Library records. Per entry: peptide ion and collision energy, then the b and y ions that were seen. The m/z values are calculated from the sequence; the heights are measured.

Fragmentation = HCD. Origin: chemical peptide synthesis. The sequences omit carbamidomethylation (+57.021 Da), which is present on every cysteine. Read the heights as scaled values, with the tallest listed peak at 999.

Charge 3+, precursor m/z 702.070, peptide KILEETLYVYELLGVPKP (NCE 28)
116.071	250	y(1)+
171.113	40	y(3)++
244.166	80	y(2)+
341.218	999	y(3)+
355.270	70	b(3)+
440.287	200	y(4)+
495.779	110	b(8)++
497.308	799	y(5)+
508.295	70	y(9)++
545.313	160	b(9)++
610.392	450	y(6)+
626.845	210	b(10)++
691.366	470	b(11)++
714.403	130	b(6)+
723.476	250	y(7)+
747.908	170	b(12)++
827.487	430	b(7)+
852.519	200	y(8)+
990.551	599	b(8)+
1015.582	340	y(9)+
1089.619	629	b(9)+
1114.651	80	y(10)+
1381.725	190	b(11)+

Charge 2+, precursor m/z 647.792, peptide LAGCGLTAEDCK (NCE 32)
147.113	70	y(1)+
185.128	639	b(2)+
242.150	190	b(3)+
307.143	729	y(2)+
402.181	60	b(4)+
422.170	320	y(3)+
459.202	120	b(5)+
527.221	110	y(9)++
551.213	280	y(4)+
555.731	30	y(10)++
572.286	30	b(6)+
591.250	40	y(11)++
622.250	509	y(5)+
673.334	10	b(7)+
723.298	999	y(6)+
836.382	220	y(7)+
893.403	869	y(8)+
1053.434	160	y(9)+
1110.455	719	y(10)+
1181.493	240	y(11)+

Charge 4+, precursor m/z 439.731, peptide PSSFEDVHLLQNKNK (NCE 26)
147.113	86	y(1)+
185.092	143	b(2)+
261.156	114	y(2)+
272.124	57	b(3)+
332.198	371	y(8)+++
365.221	999	y(9)+++
372.722	57	y(6)++
389.251	57	y(3)+
403.563	57	y(10)+++
419.193	86	b(4)+
429.264	257	y(7)++
450.198	143	b(8)++
495.600	200	y(12)+++
497.793	371	y(8)++
503.294	114	y(4)+
506.740	143	b(9)++
524.611	171	y(13)+++
547.327	171	y(9)++
548.235	29	b(5)+
553.621	114	y(14)+++
563.282	86	b(10)++
604.841	285	y(10)++
631.352	86	y(5)+
663.262	428	b(6)+
669.362	685	y(11)++
742.896	599	y(12)++
762.330	29	b(7)+
786.412	171	y(13)++
857.520	86	y(7)+

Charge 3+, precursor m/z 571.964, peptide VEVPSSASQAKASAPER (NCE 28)
175.119	10	y(1)+
229.118	460	b(2)+
328.187	70	b(3)+
401.214	20	y(3)+
558.294	10	y(11)++
559.283	20	y(5)+
601.810	40	y(12)++
630.321	30	y(6)+
645.326	90	y(13)++
693.852	999	y(14)++
743.386	210	y(15)++
757.373	10	b(8)+
758.416	20	y(7)+
807.908	30	y(16)++
829.453	20	y(8)+
1044.543	10	y(10)+

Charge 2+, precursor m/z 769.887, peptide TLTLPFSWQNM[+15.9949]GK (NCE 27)
204.134	20	y(2)+
215.139	230	b(2)+
316.187	390	b(3)+
351.170	10	y(3)+
429.271	60	b(4)+
465.213	50	y(4)+
555.755	490	y(9)++
593.271	40	y(5)+
612.298	110	y(10)++
662.821	10	y(11)++
779.350	50	y(6)+
866.383	100	y(7)+
1013.451	60	y(8)+
1110.504	999	y(9)+
1223.588	60	y(10)+
1324.635	80	y(11)+

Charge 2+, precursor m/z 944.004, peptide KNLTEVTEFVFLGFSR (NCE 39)
175.119	508	y(1)+
243.145	412	b(2)+
262.151	174	y(2)+
356.229	270	b(3)+
409.219	111	y(3)+
457.277	63	b(4)+
466.241	460	y(4)+
551.290	48	y(9)++
579.325	333	y(5)+
586.320	111	b(5)+
685.388	79	b(6)+
726.393	428	y(6)+
825.462	301	y(7)+
915.478	48	b(8)+
972.530	714	y(8)+
1101.573	412	y(9)+
1202.620	999	y(10)+
1301.689	618	y(11)+
1430.731	539	y(12)+
1531.779	539	y(13)+
1644.863	238	y(14)+
1758.906	143	y(15)+

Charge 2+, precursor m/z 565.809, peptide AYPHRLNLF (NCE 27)
166.086	100	y(1)+
235.108	70	b(2)+
279.170	20	y(2)+
426.727	30	b(7)++
448.759	999	y(7)++
483.269	50	b(8)++
530.290	50	y(8)++
662.398	40	y(5)+
799.457	70	y(6)+
852.448	30	b(7)+
896.510	420	y(7)+